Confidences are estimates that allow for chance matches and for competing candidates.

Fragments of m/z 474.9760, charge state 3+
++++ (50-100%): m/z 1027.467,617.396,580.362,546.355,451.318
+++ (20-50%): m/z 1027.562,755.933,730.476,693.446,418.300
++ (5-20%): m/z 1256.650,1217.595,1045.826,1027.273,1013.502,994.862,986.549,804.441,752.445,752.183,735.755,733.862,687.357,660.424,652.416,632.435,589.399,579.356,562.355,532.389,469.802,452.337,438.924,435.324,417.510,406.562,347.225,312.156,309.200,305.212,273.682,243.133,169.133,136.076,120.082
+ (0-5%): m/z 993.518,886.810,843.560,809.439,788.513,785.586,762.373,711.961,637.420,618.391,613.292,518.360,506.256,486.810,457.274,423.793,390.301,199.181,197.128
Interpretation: (+304.21)-IQAILEK(+304.21) [0.50] / (+304.21)-LQALLEK(+304.21) [0.50]
I/L variants: identical fragment masses.
Ion assignments for the leading candidate: {"internal LE": 243.133, "whole tag": 305.212, "y3^2": 347.225, "a1": 390.301, "b1": 418.300, "y1": 451.318, "a2": 518.360, "b2": 546.355, "y2-H2O": 562.355, "y2": 580.362, "a3": 589.399, "b3": 617.396, "y3": 693.446, "parent^2": 711.961, "b4": 730.476, "y4-H2O": 788.513, "b5": 843.560}

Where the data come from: The specimen is from Homo sapiens. Recorded for this sample: run type: fraction series; material: spinal cord tissue; extract: high-pH reversed-phase peptide fraction; fraction: 24. Proteins were digested with trypsin. Instrument: Orbitrap Astral; fragmentation: HCD.